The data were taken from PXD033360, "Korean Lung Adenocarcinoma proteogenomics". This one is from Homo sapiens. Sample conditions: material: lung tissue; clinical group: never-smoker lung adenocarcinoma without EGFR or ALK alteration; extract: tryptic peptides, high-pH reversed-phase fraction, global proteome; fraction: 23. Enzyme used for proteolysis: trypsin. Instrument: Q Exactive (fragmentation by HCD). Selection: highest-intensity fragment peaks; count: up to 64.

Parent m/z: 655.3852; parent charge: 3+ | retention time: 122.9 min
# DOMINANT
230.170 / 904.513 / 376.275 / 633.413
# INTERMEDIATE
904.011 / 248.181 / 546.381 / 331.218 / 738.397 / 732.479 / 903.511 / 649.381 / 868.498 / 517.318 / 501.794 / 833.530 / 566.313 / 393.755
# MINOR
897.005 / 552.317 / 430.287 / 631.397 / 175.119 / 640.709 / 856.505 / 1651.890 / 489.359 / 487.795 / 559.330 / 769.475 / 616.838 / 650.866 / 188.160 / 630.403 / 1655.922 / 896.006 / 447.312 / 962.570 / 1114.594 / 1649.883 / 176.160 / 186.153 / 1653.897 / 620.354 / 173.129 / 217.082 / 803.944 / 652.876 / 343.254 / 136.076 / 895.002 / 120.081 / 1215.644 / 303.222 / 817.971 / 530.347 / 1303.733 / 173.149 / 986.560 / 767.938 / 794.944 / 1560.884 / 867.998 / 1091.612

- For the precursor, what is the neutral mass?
  1963.134 Da, from (m/z − 1.00728) × 3.

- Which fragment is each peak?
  {"376.275": "y1", "489.359": "y2", "546.381": "y3", "633.413": "y4", "732.479": "y5", "833.530": "y6", "962.570": "y7", "1091.612": "y8", "767.938": "y12^2+", "331.218": "b1", "430.287": "b2", "517.318": "b3", "630.403": "b4", "393.755": "b5^2+", "501.794": "b7^2+", "566.313": "b8^2+", "616.838": "b9^2+", "738.397": "b12^2+", "794.944": "b13^2+", "769.475": "b5-NH3", "856.505": "b6-NH3", "1114.594": "b8-NH3", "1215.644": "b9-NH3", "303.222": "a1", "649.381": "precursor-H2O^3+", "217.082": "internal SE", "230.170": "whole tag"}

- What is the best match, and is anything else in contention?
  (tmt)-TVSLRSEETVSGLK(tmt)
Estimated confidence: 99%
Lower-ranked matches: none

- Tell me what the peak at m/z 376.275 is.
  At m/z 376.275 the ion is y1, which denotes the last residue (K), charge 1+.